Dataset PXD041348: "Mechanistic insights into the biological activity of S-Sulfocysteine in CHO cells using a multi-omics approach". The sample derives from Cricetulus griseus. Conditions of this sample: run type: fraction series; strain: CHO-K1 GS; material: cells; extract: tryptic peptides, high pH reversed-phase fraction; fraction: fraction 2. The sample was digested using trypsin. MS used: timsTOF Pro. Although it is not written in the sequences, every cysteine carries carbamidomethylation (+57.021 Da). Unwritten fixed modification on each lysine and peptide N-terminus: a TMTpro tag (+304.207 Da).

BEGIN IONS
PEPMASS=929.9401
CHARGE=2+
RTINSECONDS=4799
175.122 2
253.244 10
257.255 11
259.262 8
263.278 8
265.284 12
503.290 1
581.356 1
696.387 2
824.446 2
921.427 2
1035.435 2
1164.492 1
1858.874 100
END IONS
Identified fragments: y1 175.122; y4 503.290; y8 1035.435; b2 581.356; b3 696.387; b4 824.446; parent-NH3^2 921.427; parent 1858.874
ID: YLDQPCCDTINR
Certainty: strong
Modifications: only the fixed ones
Monoisotopic mass: 1857.8674 Da
Precursor error: -0.9 ppm
Explained intensity: 69%
Precursor neutral mass: 1857.866 Da
Order taken from the database: Y1-L2, P5-D8, T9-N11